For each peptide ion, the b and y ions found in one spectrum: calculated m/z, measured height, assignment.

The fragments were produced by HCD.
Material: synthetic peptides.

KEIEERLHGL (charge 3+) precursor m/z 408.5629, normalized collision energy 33
• 132.102, 81 <y1>
• 189.123, 100 <y2>
• 258.145, 8 <b2>
• 298.187, 11 <y5^2+>
• 326.182, 43 <y3>
• 362.709, 61 <y6^2+>
• 371.229, 5 <b3>
• 393.211, 19 <b6^2+>
• 427.230, 45 <y7^2+>
• 439.266, 6 <y4>
• 449.753, 10 <b7^2+>
• 483.772, 58 <y8^2+>
• 518.283, 14 <b8^2+>
• 546.793, 9 <b9^2+>
• 548.293, 58 <y9^2+>
• 595.367, 9 <y5>
• 629.314, 3 <b5>
• 724.410, 26 <y6>
• 785.415, 3 <b6>
• 853.453, 68 <y7>
• 898.499, 1 <b7>
• 966.537, 4 <y8>

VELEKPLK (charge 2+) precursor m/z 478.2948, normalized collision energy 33
• 147.113, 22 <y1>
• 229.118, 61 <b2>
• 260.197, 8 <y2>
• 342.202, 5 <b3>
• 357.250, 100 <y3>
• 364.239, 12 <y6^2+>
• 428.761, 8 <y7^2+>
• 471.245, 2 <b4>
• 485.345, 32 <y4>
• 614.387, 26 <y5>
• 696.393, 1 <b6>
• 727.471, 71 <y6>
• 809.477, 2 <b7>
• 856.514, 36 <y7>

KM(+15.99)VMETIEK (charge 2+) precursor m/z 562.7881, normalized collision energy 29
• 147.113, 43 <y1>
• 276.155, 31 <y2>
• 368.672, 2 <b6^2+>
• 375.206, 5 <b3>
• 389.239, 10 <y3>
• 490.287, 19 <y4>
• 498.741, 5 <y8^2+>
• 506.247, 4 <b4>
• 619.330, 11 <y5>
• 635.289, 13 <b5>
• 736.337, 22 <b6>
• 750.370, 35 <y6>
• 849.439, 100 <y7>
• 978.463, 20 <b8>
• 996.474, 61 <y8>